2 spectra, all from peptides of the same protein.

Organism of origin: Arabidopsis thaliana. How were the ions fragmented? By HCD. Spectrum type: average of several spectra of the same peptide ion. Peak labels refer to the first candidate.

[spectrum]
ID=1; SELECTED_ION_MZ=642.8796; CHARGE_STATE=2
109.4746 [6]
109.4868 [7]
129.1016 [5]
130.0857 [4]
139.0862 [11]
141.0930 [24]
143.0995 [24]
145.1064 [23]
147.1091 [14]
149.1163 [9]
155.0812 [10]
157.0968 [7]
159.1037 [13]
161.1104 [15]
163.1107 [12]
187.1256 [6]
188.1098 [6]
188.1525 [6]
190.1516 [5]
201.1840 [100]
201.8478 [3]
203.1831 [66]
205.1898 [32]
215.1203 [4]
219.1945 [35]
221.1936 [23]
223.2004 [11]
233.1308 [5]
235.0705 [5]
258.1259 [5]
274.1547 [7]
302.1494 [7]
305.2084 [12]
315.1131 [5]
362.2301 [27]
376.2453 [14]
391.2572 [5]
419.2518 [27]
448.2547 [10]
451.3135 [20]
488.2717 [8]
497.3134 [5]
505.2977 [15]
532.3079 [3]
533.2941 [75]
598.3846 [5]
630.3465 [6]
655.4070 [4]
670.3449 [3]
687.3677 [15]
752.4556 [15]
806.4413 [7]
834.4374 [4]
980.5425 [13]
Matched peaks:
* 451.3135 = y1+ +K[+304.2054]
* 598.3846 = y2+ +F
* 655.4070 = y3+ +G
* 752.4556 = y4+ +P
* 362.2301 = b1+ +[+304.2054]-G
* 419.2518 = b2+ +G
* 533.2941 = b3+ +N
* 630.3465 = b4+ +P
* 687.3677 = b5+ +G
* 834.4374 = b6+ +F
* 670.3449 = b5-NH3+
* 391.2572 = a2+
* 505.2977 = a3+
* 806.4413 = a6+
* 302.1494 = int. PGF
* 305.2084 = tag ion
Proposed peptide: [+304.2054]-GGNPGFK[+304.2054] (99%)

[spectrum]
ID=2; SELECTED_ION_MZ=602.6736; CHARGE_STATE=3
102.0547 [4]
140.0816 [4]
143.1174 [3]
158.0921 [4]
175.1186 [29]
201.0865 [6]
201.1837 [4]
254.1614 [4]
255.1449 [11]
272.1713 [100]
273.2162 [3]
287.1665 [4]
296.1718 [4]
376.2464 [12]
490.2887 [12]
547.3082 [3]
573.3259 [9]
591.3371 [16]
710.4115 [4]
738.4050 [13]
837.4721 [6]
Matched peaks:
* 175.1186 = y1+ +R
* 272.1713 = y2+ +P
* 376.2464 = b1+ +[+304.2054]-A
* 490.2887 = b2+ +N
* 591.3371 = b3+ +T
* 738.4050 = b4+ +F
* 837.4721 = b5+ +V
* 158.0921 = y1-NH3+
* 254.1614 = y2-H2O+
* 255.1449 = y2-NH3+
* 573.3259 = b3-H2O+
* 710.4115 = a4+
* 201.0865 = int. AE
* 102.0547 = imm. E
Proposed peptide: [+304.2054]-ANTFVAEVLGLDPR (99%)

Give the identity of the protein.
Malate dehydrogenase 2, peroxisomal (PMDH2, Q9ZP05).

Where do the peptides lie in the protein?
GGNPGFK (38-44), ANTFVAEVLGLDPR (195-208).

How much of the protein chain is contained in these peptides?
6% (21 of 354 residues).